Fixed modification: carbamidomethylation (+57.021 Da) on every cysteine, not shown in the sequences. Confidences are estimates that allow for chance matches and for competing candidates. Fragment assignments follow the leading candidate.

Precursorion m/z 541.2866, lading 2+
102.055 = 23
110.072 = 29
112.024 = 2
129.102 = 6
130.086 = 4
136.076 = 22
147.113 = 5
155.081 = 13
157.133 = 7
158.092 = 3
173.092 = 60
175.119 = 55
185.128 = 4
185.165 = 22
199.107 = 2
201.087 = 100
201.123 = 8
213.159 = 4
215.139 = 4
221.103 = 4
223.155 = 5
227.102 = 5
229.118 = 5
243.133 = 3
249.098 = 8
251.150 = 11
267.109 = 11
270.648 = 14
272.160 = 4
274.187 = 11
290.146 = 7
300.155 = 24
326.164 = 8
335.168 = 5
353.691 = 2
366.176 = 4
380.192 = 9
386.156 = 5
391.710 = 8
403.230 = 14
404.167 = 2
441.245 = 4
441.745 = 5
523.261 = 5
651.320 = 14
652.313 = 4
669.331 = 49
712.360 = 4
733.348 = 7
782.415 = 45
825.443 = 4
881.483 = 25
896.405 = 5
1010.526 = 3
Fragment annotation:
- 175.119: y(1)
- 290.146: y(2)
- 403.230: y(3)
- 270.648: y(4)^2
- 669.331: y(5)
- 335.168: y(5)^2
- 782.415: y(6)
- 391.710: y(6)^2
- 881.483: y(7)
- 441.245: y(7)^2
- 1010.526: y(8)
- 201.087: b(2)
- 300.155: b(3)
- 158.092: y(1)-NH3
- 523.261: y(4)-NH3
- 651.320: y(5)-H2O
- 326.164: y(5)-H2O^2
- 173.092: a(2)
- 272.160: a(3)
- 185.165: internal-VI-CO
- 201.123: internal-EV-CO
- 213.159: internal-VI
- 215.139: internal-IE-CO
- 223.155: internal-HL-CO
- 229.118: internal-EV
- 243.133: internal-IE
- 249.098: internal-EH-H2O
- 251.150: internal-HL
- 267.109: internal-EH
- 366.176: internal-HLD
- 380.192: internal-IEH
- 102.055: immonium E
- 110.072: immonium H
Candidates, best first: {"AEVIEHLDR": "secure"}
Molecular formula: C46H76N14O16 | Precursor error: +2.1 ppm | Intensity explained: 83% | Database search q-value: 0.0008 | Measured neutral mass: 1080.559 Da

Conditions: The analysed material came from Synechococcus elongatus PCC 7942 = FACHB-805. Enzyme used for proteolysis: trypsin. The spectra were recorded on Q Exactive.